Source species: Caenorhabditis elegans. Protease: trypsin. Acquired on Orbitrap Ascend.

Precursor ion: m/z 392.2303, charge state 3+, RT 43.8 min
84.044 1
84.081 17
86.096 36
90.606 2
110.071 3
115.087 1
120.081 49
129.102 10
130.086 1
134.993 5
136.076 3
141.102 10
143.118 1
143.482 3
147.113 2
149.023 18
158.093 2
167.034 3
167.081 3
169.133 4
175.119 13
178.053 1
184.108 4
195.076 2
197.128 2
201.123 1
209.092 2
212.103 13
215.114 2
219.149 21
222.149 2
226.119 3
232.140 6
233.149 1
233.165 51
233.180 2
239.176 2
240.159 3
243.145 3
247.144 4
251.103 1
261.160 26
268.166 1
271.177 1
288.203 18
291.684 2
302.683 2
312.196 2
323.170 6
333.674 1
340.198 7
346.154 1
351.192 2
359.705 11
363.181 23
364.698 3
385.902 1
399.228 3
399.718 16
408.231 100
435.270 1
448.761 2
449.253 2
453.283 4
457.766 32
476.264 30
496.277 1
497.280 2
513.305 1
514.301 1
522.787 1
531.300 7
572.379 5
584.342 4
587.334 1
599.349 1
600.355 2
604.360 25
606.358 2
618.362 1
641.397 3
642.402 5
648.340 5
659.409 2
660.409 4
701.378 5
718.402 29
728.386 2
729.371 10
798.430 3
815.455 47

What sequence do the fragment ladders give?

Converting the precursor at m/z 392.2303 (3+) to neutral mass gives 1173.669 Da.

y series, reading in from the C-terminus, initial value water plus a proton (19.018):
y1 175.119: +156.101 = R
y2 232.140: +57.021 = G
y3 363.181: +131.041 = M
y4 476.264: +113.083 = L/I
y5 604.360: +128.096 = K
y6 718.402: +114.042 = N
y7 815.455: +97.053 = P
The last y ion falls 359.22 short of MH+, which corresponds to a stretch of undetermined residues

From these steps alone: [359.22]PNKLMGR. L is written for L/I.

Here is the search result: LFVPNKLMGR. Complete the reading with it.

359.22 Da is LFV, whose residues add up to 359.221.
Total: 1173.669 Da calculated, 1173.669 Da from the precursor.

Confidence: 99%
Ion assignments: 84.081 (imm K-NH3); 86.096 (imm L/I); 120.081 (imm F); 158.093 (y1-NH3); 169.133 (int VP-CO); 175.119 (y1); 184.108 (int PN-CO); 197.128 (int VP); 212.103 (int PN); 215.114 (y2-NH3); 219.149 (int FV-CO); 232.140 (y2); 233.165 (a2); 243.145 (int NK); 247.144 (int FV); 261.160 (b2); 302.683 (y5²⁺); 340.198 (int PNK); 346.154 (y3-NH3); 351.192 (y6-NH3²⁺); 359.705 (y6²⁺); 363.181 (y3); 399.718 (y7-NH3²⁺); 408.231 (y7²⁺); 449.253 (y8-NH3²⁺); 453.283 (int PNKL); 457.766 (y8²⁺); 476.264 (y4); 522.787 (y9-NH3²⁺); 531.300 (y9²⁺); 587.334 (y5-NH3); 604.360 (y5); 701.378 (y6-NH3); 718.402 (y6); 798.430 (y7-NH3); 815.455 (y7)